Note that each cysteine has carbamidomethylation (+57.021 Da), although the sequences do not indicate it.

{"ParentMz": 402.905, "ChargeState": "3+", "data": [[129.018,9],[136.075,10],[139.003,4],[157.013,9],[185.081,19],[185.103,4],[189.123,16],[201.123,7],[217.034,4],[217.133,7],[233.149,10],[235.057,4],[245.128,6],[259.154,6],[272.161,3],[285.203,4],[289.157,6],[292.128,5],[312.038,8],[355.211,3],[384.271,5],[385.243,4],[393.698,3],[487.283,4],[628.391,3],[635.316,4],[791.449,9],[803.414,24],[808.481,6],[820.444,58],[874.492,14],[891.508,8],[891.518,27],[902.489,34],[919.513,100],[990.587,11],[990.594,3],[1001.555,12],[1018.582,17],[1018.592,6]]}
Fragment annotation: 189.123 (y2 +VA) | 285.203 (b2 +KR) | 820.444 (b6) | 919.513 (b7 +V) | 1018.582 (b8 +V) | 803.414 (b6-NH3) | 902.489 (b7-NH3) | 1001.555 (b8-NH3) | 891.518 (a7) | 990.587 (a8) | 217.133 (internal PF-CO) | 245.128 (internal PF) | 292.128 (internal YQ) | 635.316 (internal PFYQV) | 136.075 (Y immonium)
First choice: KRPFYQVVVA
Conf.: 0.65
Could also be: another sequence or form (confidence 0.35)

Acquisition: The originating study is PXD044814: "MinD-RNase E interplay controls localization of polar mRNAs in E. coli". The sample originates from Escherichia coli. Sample details: strain: chi1488 (minicell-producing); material: minicells (cell poles); extract: anti-GFP pull-down of MS2-GFP-bound RNA, on-bead tryptic digest. Cleavage enzyme: trypsin. MS instrument: Q Exactive Plus. Fragment peaks have been charge-reduced to 1+ wherever their charge could be determined.